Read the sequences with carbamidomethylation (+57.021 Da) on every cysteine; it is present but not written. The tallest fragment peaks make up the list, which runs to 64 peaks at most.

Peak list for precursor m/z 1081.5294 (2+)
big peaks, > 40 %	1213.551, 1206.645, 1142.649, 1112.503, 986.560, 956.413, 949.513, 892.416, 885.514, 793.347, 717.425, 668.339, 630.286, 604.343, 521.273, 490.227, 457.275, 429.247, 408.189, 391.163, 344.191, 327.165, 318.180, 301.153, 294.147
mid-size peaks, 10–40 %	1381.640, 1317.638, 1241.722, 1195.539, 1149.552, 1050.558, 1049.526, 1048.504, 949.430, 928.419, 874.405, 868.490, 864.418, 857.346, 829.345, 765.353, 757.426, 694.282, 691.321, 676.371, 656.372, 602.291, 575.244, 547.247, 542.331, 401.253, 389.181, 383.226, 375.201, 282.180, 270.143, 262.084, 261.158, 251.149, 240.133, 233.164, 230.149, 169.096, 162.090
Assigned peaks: y2-CH4SO 230.149 | internal-TPA 270.143 | internal-PAL 282.180 | y2 294.147 | y3-CH4SO 344.191 | internal-FIN 375.201 | internal-TPAL 383.226 | y3-NH3 391.163 | y3 408.189 | internal-PALF 429.247 | y4-CH4SO 457.275 | y4 521.273 | internal-PALFI 542.331 | y5-CH4SO 604.343 | internal-PALFIN 656.372 | y5 668.339 | b13 2+ 691.321 | b6 694.282 | y6-CH4SO 717.425 | a7 829.345 | b7 857.346 | y8-CH4SO 885.514 | a8 928.419 | y8 949.513 | b8 956.413 | y9-CH4SO 986.560 | precursor-CH4SO 2+ 1049.526 | y9 1050.558 | b10 1112.503 | y11-CH4SO 1142.649 | b11-H2O 1195.539 | y11 1206.645 | b11 1213.551 | y12-CH4SO 1241.722 | b13 1381.640
Proposed peptide: [+42.0106]-YKGDGMYVGVTPALFINM[+15.9949]K (0.30)
Observed mass: 2161.044 Da

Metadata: Species sampled: Flavobacterium johnsoniae UW101. Experimental condition: strain: UW101; material: soluble fraction; extract: SDS-PAGE gel bands, trypsin digest. Digestion: trypsin. These spectra were measured on Orbitrap Fusion Lumos.